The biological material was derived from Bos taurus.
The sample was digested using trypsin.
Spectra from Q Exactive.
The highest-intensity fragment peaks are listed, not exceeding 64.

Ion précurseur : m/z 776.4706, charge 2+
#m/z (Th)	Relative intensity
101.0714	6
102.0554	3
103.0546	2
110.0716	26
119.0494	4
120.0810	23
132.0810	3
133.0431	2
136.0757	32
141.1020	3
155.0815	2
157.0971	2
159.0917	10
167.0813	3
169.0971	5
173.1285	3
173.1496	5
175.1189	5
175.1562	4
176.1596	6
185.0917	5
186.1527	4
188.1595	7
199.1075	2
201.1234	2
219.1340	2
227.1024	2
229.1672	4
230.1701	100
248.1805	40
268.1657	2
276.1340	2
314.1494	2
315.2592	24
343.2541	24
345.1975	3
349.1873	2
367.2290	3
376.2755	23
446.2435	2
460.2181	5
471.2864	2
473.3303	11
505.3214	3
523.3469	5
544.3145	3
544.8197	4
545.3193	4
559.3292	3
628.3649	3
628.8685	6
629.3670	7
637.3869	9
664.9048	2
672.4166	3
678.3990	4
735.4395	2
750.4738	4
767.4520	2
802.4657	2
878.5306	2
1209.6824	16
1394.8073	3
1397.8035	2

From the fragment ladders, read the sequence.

With m/z 776.4706 and charge 2+, the precursor has a neutral mass of 1550.927 Da.

y series, reading in from the C-terminus, initial value water plus a proton (19.018):
y1 376.2755: +357.2577 = K(+229.16)
y2 523.3469: +147.0714 = F
y3 637.3869: +114.0400 = N
y4 750.4738: +113.0869 = L/I
y5 878.5306: +128.0568 = Q
y ion 1209.6824: +331.1518 = an unresolved gap
Final y -> MH+: 342.25 = L/I with the terminal +229.16

Series: b; read from: N-terminus; start: a proton (1.007):
b1 343.2541: +342.2468 = L/I with the terminal +229.16
b ion 802.4657: +459.2116 = an unresolved gap

The steps fix [TMT6plex]-L[331.1518]QLNFK[TMT6plex], where a mass stands for residues that they leave open. Any L could be I.

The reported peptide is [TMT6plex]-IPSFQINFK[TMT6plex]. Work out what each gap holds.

PSF accounts for the 331.1518 gap (calc. 331.153).
Its calculated mass is 1550.923 Da, and the precursor gives 1550.927.

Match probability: 0.99
Peak assignments:
- cleaved tag, 230.1701
- b1, 343.2541
- a1, 315.2592
- y1, 376.2755
- immonium F, 120.0810
- y8, 1209.6824
- y3, 637.3869
- immonium Q, 101.0714
- internal-PSFQ, 460.2181
- y2, 523.3469
- y4, 750.4738
- y4-NH3^2, 367.2290
- b5, 802.4657
- y5, 878.5306